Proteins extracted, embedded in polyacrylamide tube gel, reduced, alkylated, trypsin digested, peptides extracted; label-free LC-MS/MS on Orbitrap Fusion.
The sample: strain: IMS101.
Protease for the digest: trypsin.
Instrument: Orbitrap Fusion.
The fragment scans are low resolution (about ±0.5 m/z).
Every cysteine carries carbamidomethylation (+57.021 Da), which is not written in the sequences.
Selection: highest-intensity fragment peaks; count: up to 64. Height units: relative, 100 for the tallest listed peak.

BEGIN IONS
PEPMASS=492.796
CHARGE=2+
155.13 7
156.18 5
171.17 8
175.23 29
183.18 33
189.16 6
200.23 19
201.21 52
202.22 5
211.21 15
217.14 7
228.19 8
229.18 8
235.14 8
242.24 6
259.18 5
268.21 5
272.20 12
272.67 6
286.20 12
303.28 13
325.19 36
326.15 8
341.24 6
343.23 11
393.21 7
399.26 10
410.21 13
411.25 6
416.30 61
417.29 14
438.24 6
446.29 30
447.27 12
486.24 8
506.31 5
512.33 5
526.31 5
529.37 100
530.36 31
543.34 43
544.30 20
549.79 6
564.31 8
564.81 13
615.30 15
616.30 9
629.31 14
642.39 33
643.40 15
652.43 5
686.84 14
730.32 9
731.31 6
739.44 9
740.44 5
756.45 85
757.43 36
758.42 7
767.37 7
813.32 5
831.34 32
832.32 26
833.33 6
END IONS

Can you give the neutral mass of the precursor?
Using (m/z − 1.00728) × 2, the mass is 983.577 Da.

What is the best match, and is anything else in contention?
EVNIILQR, 0.99

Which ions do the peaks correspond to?
y1 (175.23), y2 (303.28), y3 (416.30), y4 (529.37), y5 (642.39), y6 (756.45), b3 (343.23), y2-NH3 (286.20), y3-NH3 (399.26), y4-NH3 (512.33), y6-NH3 (739.44), b2-H2O (211.21), b3-H2O (325.19), b4-H2O (438.24), a2 (201.21), y3+i (417.29), y4+i (530.36), y5+i (643.40), y6-NH3+i (740.44), y6+i (757.43)

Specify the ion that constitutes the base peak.
Assignment for m/z 529.37: y4, i.e. the last 4 residues (ILQR), charge 1+.

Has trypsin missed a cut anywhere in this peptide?
None.

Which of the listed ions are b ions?
b3.

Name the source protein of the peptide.
Diaminopimelate decarboxylase (lysA, Q112C4), residues 444 to 451.